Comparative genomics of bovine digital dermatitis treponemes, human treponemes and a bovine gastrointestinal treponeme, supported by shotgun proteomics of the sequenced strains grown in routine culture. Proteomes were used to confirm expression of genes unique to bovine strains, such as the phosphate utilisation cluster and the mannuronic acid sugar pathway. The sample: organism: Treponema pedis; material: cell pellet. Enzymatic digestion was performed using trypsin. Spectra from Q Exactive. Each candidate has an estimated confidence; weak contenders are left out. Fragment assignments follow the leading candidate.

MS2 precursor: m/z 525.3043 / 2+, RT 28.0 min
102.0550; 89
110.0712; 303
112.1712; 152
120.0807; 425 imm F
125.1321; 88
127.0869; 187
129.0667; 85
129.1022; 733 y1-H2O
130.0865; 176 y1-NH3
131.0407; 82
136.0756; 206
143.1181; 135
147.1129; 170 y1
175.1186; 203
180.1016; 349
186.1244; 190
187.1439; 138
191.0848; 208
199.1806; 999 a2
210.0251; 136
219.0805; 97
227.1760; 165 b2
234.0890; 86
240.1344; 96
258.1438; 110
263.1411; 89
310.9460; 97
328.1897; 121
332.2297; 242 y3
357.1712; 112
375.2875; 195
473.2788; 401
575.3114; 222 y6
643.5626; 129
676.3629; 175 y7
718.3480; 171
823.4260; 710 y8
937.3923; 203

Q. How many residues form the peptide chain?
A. 10 residues long.

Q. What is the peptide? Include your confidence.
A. IIFTGADGKK
Assignment confidence: 0.99
Runners-up: -

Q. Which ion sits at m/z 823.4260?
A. mz=823.4260; ion=y8; description=the last 8 residues (FTGADGKK), charge 1+

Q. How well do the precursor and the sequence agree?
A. Compared with the calculated m/z (525.3031), the error amounts to +2.2 ppm.

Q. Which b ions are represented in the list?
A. b2.

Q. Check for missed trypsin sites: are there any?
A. The missed-cleavage count is 1, with no cut after K9.